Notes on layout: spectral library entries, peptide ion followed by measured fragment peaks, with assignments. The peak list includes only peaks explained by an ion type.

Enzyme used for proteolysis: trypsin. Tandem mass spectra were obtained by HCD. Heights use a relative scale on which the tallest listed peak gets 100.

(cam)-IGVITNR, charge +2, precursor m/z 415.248
72.08	20	immonium V
74.06	5	immonium T
86.10	40	immonium L/I
87.06	2	immonium N
112.09	2	immonium R-NH3
143.12	100	a1+
158.09	2	y1-NH3+
175.12	8	y1+
187.14	9	internal IT-CO
200.14	6	a2+
215.14	3	internal IT
228.13	16	b2+
270.18	2	internal GVI
272.14	2	y2-NH3+
289.16	1	y2+
327.20	2	b3+
373.18	2	y3-NH3+
390.21	6	y3+
503.29	13	y4+
602.36	9	y5+
659.38	25	y6+
Reliability: 85%

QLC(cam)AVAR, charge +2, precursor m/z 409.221
72.08	43	immonium V
84.04	17	immonium Q-NH3
86.10	100	immonium L/I
101.07	16	a1+
133.04	33	immonium C(cam)
158.09	5	y1-NH3+
175.12	23	y1+
204.08	4	internal C(cam)A-CO
214.15	16	a2+
224.14	9	b2-H2O+
225.12	5	b2-NH3+
229.13	5	y2-NH3+
232.07	4	internal C(cam)A
242.15	5	b2+
246.16	17	y2+
288.65	7	y5++
345.22	16	y3+
385.15	9	b3-NH3+
400.22	30	precursor-H2O++
416.26	27	y4+
576.29	36	y5+
Reliability: 99%